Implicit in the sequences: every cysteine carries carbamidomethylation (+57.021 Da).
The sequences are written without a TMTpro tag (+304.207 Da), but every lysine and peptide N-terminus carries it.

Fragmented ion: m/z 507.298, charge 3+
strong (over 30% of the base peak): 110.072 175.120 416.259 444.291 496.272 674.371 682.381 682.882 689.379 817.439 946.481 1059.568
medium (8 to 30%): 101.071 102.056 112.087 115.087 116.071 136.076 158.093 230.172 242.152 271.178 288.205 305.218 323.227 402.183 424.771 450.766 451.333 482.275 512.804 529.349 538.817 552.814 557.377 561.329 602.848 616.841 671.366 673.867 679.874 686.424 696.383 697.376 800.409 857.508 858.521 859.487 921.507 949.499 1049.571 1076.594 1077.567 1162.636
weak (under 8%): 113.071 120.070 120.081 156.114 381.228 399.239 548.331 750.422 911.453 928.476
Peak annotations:
m/z 101.071: imm. Q
m/z 102.056: imm. E
m/z 112.087: imm. R-NH3
m/z 158.093: y1-NH3
m/z 175.120: y1
m/z 271.178: y2-NH3
m/z 288.205: y2
m/z 305.218: intact tag
m/z 399.239: y3-NH3
m/z 402.183: QCL internal
m/z 416.259: y3
m/z 496.272: b5++
m/z 529.349: y4
m/z 552.814: b6++
m/z 557.377: b2-NH3
m/z 616.841: b7++
m/z 686.424: b3-NH3
m/z 689.379: y5
m/z 800.409: y6-NH3
m/z 817.439: y6
m/z 928.476: y7-H2O
m/z 946.481: y7
m/z 1059.568: y8
Likeliest peptide: RLEQCLQLR - 99%
Modified residues: only the fixed ones
Molecular formula: C58[13C]7H115N19[15N]2O18S
Theoretical neutral mass: 1518.8625 Da
Explained intensity: 46%
From protein: Kalirin (Kalrn, A2CG49)
Neutral mass: 1518.872 Da

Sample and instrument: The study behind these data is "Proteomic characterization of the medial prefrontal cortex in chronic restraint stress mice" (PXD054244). The sample was sourced from Mus musculus. The proteins had been digested by trypsin. MS instrument: Orbitrap Fusion Lumos.